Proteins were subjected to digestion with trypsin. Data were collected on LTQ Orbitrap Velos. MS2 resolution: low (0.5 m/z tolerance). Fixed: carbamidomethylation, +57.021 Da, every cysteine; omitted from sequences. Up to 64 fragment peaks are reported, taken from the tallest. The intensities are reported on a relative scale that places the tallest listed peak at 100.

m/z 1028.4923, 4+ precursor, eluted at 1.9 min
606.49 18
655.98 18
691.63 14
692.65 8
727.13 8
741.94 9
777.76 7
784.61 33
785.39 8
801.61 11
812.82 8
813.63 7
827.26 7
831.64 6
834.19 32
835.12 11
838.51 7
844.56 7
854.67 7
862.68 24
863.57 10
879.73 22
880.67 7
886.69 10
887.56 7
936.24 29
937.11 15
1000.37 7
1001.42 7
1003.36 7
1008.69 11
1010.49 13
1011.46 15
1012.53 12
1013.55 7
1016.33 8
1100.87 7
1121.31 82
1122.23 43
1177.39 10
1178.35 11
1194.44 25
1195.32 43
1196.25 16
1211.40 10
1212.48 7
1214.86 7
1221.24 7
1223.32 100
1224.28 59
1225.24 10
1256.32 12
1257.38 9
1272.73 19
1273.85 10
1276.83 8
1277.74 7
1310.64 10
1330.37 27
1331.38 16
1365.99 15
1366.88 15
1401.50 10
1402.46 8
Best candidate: SGIAHTMEEALAVAADVGFPCIIRPSFTM[Oxidation]GGTGGGIAYNR 90%
Elemental formula: C178H280N50O56S3
Share of listed intensity explained: 46%
Cleavages seen: 9 of 39
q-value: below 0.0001
Neutral mass: 4109.940 Da
What each peak is: 606.49 is b12++ | 655.98 is b13++ | 691.63 is b14++ | 727.13 is b15++ | 784.61 is b16++ | 801.61 is y16++ | 827.26 is b8 | 834.19 is b17++ | 862.68 is b18++ | 936.24 is b19++ or y18++ | 1121.31 is y21++ or b22++ | 1211.40 is b12 | 1212.48 is b12 M+1 | 1223.32 is y23++ | 1272.73 is y24++ | 1310.64 is b13 | 1330.37 is y25++ | 1365.99 is y26++ | 1401.50 is y27++